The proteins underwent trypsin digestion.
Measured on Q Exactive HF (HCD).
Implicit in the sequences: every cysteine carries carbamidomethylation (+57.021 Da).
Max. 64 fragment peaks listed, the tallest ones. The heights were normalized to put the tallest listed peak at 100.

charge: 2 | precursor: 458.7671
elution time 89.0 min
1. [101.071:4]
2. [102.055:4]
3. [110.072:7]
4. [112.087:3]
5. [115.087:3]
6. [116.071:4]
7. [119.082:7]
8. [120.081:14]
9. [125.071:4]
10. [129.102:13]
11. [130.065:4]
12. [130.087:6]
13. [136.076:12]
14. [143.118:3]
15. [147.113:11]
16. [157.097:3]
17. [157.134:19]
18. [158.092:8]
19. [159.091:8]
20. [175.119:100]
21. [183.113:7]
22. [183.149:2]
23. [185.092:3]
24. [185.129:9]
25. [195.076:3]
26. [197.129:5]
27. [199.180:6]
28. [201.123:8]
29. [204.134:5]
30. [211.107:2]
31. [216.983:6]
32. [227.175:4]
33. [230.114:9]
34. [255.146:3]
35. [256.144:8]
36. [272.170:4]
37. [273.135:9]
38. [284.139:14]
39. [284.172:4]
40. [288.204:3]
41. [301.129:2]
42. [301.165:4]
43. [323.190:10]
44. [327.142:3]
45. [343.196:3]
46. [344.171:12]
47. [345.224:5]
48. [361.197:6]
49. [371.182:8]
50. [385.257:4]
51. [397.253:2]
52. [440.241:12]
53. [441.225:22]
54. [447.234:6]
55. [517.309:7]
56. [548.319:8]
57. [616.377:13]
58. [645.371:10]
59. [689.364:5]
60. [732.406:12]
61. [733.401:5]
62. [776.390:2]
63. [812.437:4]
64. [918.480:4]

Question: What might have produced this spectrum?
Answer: AISPYLPR (prob. 0.99)

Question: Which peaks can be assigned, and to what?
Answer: 112.087 = R-NH3 immonium | 136.076 = Y immonium | 157.134 = a2 | 158.092 = y1-NH3 | 175.119 = y1 | 185.129 = b2 | 255.146 = y2-NH3 | 272.170 = y2 | 323.190 = y5²⁺ | 385.257 = y3 | 548.319 = y4 | 732.406 = y6
Likely co-fragmented peptide: TQILAASYELHK, charge 3, m/z 458.59; its peaks: 147.113 = y1 | 230.114 = b2 | 284.172 = y2 | 343.196 = b3 | 397.253 = y3 | 689.364 = y5 | 776.390 = y6